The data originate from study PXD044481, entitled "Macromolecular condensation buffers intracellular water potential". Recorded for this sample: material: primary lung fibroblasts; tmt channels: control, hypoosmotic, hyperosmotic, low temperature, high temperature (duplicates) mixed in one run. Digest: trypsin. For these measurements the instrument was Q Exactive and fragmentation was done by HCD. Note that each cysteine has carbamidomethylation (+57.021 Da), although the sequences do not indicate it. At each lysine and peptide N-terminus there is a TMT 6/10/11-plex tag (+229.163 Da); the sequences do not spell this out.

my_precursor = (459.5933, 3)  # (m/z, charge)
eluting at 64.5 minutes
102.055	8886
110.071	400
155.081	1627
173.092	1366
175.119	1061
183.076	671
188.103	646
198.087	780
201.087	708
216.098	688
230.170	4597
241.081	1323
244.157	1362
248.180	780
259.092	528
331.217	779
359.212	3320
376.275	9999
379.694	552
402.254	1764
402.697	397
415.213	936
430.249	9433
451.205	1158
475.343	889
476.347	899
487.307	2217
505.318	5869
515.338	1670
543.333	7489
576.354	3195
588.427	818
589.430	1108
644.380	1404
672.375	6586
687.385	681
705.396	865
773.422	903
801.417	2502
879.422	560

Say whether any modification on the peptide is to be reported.
No modifications to list.

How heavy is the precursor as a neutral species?
A neutral mass of 1375.758 Da follows from (m/z − 1.00728) × 3.

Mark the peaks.
y1 = 376.275, b2 = 430.249, E immonium = 102.055, b3 = 543.333, b4 = 672.375, y2 = 505.318, intact tag = 230.170, b1 = 359.212, y3 = 576.354, b5 = 801.417, y2-H2O = 487.307, a2 = 402.254, a3 = 515.338, a4 = 644.380, int. EA-CO = 173.092, y2-H2O 2+ = 244.157, int. EE-H2O = 241.081, a5 = 773.422, y4 = 705.396, a1 = 331.217, int. EA = 201.087, y4-H2O = 687.385, int. EA-H2O = 183.076, int. EE = 259.092

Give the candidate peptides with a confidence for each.
EALEEAEK (high)

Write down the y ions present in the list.
y1, y2, y3 and y4.